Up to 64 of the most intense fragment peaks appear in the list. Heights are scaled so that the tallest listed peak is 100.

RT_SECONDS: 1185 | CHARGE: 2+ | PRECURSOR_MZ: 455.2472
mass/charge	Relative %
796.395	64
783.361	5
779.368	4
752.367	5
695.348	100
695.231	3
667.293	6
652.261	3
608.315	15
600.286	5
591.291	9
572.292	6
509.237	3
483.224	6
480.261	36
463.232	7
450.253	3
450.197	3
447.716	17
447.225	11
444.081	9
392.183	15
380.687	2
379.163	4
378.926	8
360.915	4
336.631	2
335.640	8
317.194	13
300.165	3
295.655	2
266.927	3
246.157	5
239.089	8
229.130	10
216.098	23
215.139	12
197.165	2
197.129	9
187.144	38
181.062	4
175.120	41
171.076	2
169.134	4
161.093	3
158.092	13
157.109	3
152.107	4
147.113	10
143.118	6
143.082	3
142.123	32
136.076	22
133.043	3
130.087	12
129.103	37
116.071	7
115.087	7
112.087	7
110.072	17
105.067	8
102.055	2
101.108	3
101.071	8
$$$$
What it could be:
  ITSQYAAR, probability 90%
Modifications: none
Formula: C39H64N12O13
Monoisotopic mass: 908.4716 Da
Mass error: +9.1 ppm
Matched intensity: 61%
Bond coverage: 7 of 7
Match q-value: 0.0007
Protein match: Aldehyde oxidase/xanthine dehydrogenase a/b hammerhead domain-containing protein (HMPREF9195_01688, A0AA87NQ87)
Position in protein: 148-155
Precursor neutral mass: 908.480 Da
Stretches of unproven order: none
Explained peaks: 101.071 immonium Q, 112.087 immonium R-NH3, 115.087 internal AA-CO, 136.076 immonium Y, 143.082 internal AA, 157.109 y1-H2O+, 158.092 y1-NH3+, 175.120 y1+, 187.144 a2+, 197.129 b2-H2O+, 215.139 b2+, 216.098 internal SQ, 229.130 y2-NH3+, 246.157 y2+, 300.165 y3-NH3+, 317.194 y3+, 379.163 internal SQY, 450.197 internal SQYA, 463.232 y4-NH3+, 480.261 y4+, 591.291 y5-NH3+, 608.315 y5+, 695.348 y6+, 779.368 y7-NH3+, 796.395 y7+

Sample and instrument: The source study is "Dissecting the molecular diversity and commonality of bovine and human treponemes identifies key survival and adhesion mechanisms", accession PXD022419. Enzymatic digestion was performed using trypsin. Data acquired on Q Exactive.